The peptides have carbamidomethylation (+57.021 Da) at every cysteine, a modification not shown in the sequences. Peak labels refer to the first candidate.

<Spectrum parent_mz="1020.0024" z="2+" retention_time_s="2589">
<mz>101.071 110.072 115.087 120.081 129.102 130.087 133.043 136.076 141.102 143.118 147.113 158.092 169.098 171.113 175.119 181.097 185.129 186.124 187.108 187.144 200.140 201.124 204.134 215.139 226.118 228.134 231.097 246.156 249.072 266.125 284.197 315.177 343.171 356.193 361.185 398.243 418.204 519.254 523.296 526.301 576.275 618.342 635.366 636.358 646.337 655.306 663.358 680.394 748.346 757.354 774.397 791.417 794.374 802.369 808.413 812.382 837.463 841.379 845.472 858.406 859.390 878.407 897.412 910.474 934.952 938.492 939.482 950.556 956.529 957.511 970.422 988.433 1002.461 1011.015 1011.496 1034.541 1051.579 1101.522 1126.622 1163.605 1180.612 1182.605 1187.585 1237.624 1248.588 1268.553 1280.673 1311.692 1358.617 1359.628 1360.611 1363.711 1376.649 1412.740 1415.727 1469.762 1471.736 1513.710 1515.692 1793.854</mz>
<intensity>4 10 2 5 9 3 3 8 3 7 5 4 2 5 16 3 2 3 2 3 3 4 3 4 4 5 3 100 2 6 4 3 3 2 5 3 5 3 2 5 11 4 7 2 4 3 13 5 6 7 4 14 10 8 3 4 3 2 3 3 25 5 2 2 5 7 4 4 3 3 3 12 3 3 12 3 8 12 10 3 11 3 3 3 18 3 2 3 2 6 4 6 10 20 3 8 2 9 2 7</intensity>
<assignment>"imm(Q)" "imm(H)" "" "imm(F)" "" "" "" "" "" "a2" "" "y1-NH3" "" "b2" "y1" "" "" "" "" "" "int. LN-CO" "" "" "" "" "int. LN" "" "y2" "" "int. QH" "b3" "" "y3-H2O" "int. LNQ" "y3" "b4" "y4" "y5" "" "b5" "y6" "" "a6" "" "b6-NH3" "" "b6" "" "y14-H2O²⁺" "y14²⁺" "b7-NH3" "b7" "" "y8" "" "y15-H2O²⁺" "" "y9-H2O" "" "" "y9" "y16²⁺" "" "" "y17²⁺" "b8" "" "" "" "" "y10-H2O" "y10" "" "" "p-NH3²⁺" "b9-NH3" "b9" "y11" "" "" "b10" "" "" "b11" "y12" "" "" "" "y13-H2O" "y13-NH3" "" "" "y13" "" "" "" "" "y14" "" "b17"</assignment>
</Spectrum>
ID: GILNQHQFLEGPEGTGN(deam)AR (prob. 99%)
Mods: deamidation on N17 | Elemental formula: C87H135N27O30 | Monoisotopic mass: 2037.9868 Da | Precursor error: +1.7 ppm | Matched intensity: 68% | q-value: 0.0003 | Protein's organism: Mus musculus | Precursor neutral mass: 2037.990 Da

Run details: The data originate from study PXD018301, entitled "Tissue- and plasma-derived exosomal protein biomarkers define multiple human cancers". Species in the dataset: Homo sapiens and Mus musculus. Sample conditions: strain: 4T1 (breast cancer cell line); material: exosomes from cell culture supernatant; extract: sequential ultracentrifugation, tryptic digest. Protease: trypsin. Fragmentation: HCD.